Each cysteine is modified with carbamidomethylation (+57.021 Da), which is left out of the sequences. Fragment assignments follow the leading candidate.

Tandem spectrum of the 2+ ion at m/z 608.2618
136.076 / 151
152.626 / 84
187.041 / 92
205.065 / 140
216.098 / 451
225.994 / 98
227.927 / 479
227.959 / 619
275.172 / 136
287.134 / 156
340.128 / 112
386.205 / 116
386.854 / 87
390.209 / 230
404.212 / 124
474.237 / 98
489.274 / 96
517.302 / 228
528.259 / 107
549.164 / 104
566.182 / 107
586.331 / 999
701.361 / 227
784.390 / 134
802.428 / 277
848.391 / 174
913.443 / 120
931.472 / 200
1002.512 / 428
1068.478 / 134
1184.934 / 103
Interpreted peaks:
ion	m/z
y3	390.209
y4	489.274
y5	586.331
y6	701.361
y7	848.391
y9	1068.478
b2	205.065
y7-CH4SO	784.390
a3	340.128
imm(Y)	136.076
Best candidate: M[Oxidation]GYM[Oxidation]DPVSQR
Confidence: confident, 99%
Chemical formula: C49H78N14O18S2
Theoretical neutral mass: 1214.5060 Da
Precursor error: +2.5 ppm
Matched intensity: 36%
Protein: Splicing factor, proline- and glutamine-rich isoform X1 (Sfpq, A0AAX6TGM5)
Organism: Heterocephalus glaber
Measured neutral mass: 1214.509 Da

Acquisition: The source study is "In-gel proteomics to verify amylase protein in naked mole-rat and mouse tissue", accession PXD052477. Species in the dataset: Mus musculus and Heterocephalus glaber. Sample details: extract: in-gel tryptic digest. Proteins were digested with trypsin. Instrument: Orbitrap Exploris 480 (fragmentation by HCD).